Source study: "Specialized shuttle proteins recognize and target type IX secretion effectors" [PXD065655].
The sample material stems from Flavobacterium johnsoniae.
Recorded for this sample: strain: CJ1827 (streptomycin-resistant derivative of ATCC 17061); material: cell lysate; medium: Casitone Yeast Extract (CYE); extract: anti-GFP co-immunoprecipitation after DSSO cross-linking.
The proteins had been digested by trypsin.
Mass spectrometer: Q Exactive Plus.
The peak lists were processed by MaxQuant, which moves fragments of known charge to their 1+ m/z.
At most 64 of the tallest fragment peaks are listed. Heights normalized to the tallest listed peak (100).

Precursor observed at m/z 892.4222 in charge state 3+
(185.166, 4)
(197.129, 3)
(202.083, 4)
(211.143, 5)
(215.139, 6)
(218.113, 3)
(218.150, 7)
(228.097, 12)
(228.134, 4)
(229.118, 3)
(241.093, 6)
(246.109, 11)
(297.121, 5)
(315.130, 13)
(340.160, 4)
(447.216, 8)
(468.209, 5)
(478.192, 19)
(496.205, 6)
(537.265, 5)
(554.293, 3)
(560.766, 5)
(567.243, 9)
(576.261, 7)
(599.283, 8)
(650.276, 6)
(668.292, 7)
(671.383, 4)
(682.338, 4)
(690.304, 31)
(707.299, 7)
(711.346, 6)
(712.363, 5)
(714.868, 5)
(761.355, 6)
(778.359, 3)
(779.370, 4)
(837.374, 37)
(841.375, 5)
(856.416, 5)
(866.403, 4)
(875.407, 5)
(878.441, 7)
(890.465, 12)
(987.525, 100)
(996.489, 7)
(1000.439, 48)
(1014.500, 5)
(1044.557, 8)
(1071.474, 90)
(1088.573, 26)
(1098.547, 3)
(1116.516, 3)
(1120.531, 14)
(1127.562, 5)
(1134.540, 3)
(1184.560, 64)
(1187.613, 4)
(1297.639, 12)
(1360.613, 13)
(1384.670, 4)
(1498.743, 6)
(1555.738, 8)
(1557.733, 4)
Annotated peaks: 218.150 y2 +AK, 447.216 y4 +ND, 576.261 y5 +E, 690.304 y6 +N, 837.374 y7 +F, 1000.439 y8 +Y, 1071.474 y9 +A, 1184.560 y10 +I, 1297.639 y11 +L, 1384.670 y12 +S, 1498.743 y13 +N, 1555.738 y14 +G, 246.109 b2 +[Carbamidomethyl]-TS, 496.205 b4 +SY, 567.243 b5 +A, 668.292 b6 +T, 1120.531 b11, 228.097 b2-18, 315.130 b3-18, 478.192 b4-18, 650.276 b6-18, 707.299 b7-18, 1360.613 b14-18, 218.113 a2, 468.209 a4, 202.083 internal-NS, 228.134 internal-NL, 340.160 internal-GPAN
Plausible peptides: {"[Carbamidomethyl]-TSSYATGPANLGNSLIAYFNENDAK": "65%"}
Observed mass: 2674.245 Da